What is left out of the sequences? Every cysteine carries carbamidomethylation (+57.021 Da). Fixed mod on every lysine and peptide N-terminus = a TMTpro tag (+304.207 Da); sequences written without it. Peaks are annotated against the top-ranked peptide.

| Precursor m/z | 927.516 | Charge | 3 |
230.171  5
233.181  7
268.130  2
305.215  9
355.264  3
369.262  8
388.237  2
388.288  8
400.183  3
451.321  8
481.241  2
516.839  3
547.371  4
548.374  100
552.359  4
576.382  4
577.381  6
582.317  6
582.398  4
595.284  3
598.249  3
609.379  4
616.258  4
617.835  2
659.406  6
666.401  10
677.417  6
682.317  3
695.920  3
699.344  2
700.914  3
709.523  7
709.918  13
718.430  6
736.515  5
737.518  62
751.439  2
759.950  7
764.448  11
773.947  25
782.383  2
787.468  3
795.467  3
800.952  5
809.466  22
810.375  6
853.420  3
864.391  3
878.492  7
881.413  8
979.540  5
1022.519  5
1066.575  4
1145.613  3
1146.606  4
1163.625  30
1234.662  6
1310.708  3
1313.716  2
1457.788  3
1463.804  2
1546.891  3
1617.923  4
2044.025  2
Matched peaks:
intact tag 305.215
b1²⁺ 369.262
int(PSTN) 400.183
y1 451.321
int(PPTAN) 481.241
b4²⁺ 516.839
y2 548.374
b5²⁺ 552.359
y8²⁺ 582.317
int(PPTANN) 595.284
b6²⁺ 609.379
int(PSTNSE) 616.258
y9²⁺ 617.835
y3-H2O 659.406
b7²⁺ 666.401
y3 677.417
b8-H2O²⁺ 700.914
a1 709.523
b8²⁺ 709.918
b1 737.518
y4 764.448
b9²⁺ 773.947
b10-NH3²⁺ 800.952
b10²⁺ 809.466
y5 878.492
y6 979.540
y17²⁺ 1022.519
y7 1066.575
y8-H2O 1145.613
y8-NH3 1146.606
y8 1163.625
y9 1234.662
b9 1546.891
b10 1617.923
y17 2044.025
Leading candidate: KPPTANNSQAPSTNSEPK, secure, 99%
PTMs: only the fixed ones
Formula: C101[13C]21H201N27[15N]6O39
Bonds covered: 15 of 17
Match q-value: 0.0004
Taxon: Homo sapiens

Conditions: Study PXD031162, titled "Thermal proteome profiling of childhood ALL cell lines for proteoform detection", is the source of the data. The sample comes from Homo sapiens. Recorded for this sample: material: cells; health: childhood B cell precursor acute lymphoblastic leukemia; extract: soluble protein after heat treatment; fraction: 55. Proteins were proteolysed with trypsin. Instrument: Q Exactive HF; fragmentation: HCD.